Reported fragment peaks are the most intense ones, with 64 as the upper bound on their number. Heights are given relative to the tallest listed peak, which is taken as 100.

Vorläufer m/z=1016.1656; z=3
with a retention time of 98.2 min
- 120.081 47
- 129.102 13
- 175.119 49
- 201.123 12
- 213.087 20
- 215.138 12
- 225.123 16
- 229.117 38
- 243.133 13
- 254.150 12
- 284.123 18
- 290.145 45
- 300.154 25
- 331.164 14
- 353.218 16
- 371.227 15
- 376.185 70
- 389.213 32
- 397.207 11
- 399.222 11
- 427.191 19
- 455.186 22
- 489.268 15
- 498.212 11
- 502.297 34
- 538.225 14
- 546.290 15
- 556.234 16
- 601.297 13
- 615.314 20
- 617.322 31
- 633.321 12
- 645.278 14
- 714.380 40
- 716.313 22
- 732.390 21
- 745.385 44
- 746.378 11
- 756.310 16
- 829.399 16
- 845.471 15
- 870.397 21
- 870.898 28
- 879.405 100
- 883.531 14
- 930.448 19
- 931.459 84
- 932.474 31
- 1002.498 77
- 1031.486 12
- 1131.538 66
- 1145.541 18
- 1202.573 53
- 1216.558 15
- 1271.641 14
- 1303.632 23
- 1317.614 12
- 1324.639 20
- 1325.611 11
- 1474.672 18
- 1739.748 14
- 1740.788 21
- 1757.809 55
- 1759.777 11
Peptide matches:
  DLFIGSVLSGGGSVPDAGNTAEAWQDLVDR	99%
Precursor error: +2.3 ppm | Explained intensity: 69% | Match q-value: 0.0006 | Precursor neutral mass: 3045.475 Da | Order not shown by the fragments: D1-L2, S9-V14, P15-N19
Fragment matches:
879.41 y16^2
931.46 y7
1002.50 y8
376.19 b3
1131.54 y9
1757.81 y16
1202.57 y10
175.12 y1
120.08 immonium F
290.15 y2
745.39 y6
714.38 b7-H2O
229.12 b2
502.30 y4
389.21 y3
617.32 y5
870.90 y16-NH3^2
1303.63 y11
455.19 int(PDAGN)
870.40 y16-H2O^2
1740.79 y16-NH3
732.39 b7
615.31 b6-H2O
213.09 int(PD)
284.12 int(PDA)
556.23 int(PDAGNT)
845.47 b8
489.27 b4
546.29 b5
201.12 a2
633.32 b6

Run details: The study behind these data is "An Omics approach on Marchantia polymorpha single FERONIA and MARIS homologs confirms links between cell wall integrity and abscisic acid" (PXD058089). Source species: Marchantia polymorpha. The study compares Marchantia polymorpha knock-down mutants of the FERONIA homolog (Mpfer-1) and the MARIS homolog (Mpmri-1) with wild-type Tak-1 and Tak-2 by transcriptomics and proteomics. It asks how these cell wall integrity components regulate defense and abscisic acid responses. Digested with trypsin. Which instrument and fragmentation? Q Exactive Plus and HCD.